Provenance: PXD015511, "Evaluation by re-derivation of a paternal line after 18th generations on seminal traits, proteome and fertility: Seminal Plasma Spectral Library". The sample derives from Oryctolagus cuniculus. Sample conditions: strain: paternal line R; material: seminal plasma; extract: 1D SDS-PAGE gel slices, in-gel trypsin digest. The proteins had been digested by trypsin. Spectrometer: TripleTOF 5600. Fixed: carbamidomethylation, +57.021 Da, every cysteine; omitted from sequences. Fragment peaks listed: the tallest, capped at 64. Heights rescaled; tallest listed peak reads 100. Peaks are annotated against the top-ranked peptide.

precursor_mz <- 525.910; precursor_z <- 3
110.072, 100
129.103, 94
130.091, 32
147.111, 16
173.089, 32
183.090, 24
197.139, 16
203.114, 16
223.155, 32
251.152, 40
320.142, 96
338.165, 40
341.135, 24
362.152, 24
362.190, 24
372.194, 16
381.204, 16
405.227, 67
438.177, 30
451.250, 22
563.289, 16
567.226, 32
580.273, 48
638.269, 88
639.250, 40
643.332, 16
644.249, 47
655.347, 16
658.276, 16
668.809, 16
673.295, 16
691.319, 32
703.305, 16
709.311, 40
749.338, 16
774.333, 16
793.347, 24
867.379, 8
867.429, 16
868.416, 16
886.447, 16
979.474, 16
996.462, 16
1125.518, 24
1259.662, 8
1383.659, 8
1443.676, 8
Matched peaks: 147.111 = y1; 438.177 = y3; 567.226 = y4; 638.269 = y5; 996.462 = y8; 580.273 = b5; 709.311 = b6; 129.103 = y1-H2O; 749.338 = y6-NH3; 173.089 = a2; 110.072 = imm(H)
Peptide call: EAHLEETKAECMK, confident
Mods: only the fixed ones
Elemental formula: C64H106N18O24S2
Intensity explained: 37%
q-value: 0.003
Protein match: NME/NM23 nucleoside diphosphate kinase 6 (NME6, G1TXB1)
Protein's organism: Oryctolagus cuniculus
Observed mass: 1574.708 Da
Order taken from the database: E1-E5, T7-K8, C11-M12